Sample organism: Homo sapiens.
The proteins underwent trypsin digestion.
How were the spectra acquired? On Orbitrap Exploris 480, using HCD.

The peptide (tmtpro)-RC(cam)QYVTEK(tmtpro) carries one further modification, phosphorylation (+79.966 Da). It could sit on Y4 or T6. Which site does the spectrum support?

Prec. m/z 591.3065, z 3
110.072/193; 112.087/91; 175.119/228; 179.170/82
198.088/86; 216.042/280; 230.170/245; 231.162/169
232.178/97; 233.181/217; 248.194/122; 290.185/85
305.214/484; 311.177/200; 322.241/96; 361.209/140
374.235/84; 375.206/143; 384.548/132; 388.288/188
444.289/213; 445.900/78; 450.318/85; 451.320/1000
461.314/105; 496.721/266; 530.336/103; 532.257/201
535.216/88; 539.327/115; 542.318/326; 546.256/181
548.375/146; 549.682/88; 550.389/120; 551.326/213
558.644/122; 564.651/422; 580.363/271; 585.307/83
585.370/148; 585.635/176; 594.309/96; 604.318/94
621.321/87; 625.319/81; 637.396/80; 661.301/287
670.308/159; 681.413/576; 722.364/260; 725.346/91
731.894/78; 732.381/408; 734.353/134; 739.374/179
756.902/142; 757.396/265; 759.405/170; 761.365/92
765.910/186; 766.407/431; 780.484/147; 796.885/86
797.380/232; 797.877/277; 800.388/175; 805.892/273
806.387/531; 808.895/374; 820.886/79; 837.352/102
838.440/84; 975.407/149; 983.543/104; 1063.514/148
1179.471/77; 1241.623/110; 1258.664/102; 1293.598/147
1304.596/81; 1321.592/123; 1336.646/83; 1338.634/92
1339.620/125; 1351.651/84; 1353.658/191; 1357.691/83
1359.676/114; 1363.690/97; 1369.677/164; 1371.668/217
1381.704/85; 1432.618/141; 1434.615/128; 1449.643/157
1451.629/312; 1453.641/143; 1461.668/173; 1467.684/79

The residue carrying it is Y4: (tmtpro)-RC(cam)QY(ph)VTEK(tmtpro). On the basis of b(4)++ at 496.721, b(5)++ at 546.256 and y(3) at 681.413, the site that fits is Y4, not T6.

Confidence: 0.99
Fragment ions: y(1) at 451.320, y(2) at 580.363, y(3) at 681.413, y(4) at 780.484, b(1) at 461.314, b(1)++ at 231.162, b(2)++ at 311.177, b(3)++ at 375.206, b(4)++ at 496.721, b(5)++ at 546.256, b(7) at 1321.592, b(7)++ at 661.301, y(7)-H2O at 1293.598, b(2)-NH3 at 604.318, b(3)-NH3 at 732.381, b(4)-NH3 at 975.407, precursor-H3PO4+++ at 558.644, precursor-H2O+++ at 585.307, precursor-NH3+++ at 585.635, immonium R-NH3 at 112.087, immonium Y(ph) at 216.042, intact tag at 305.214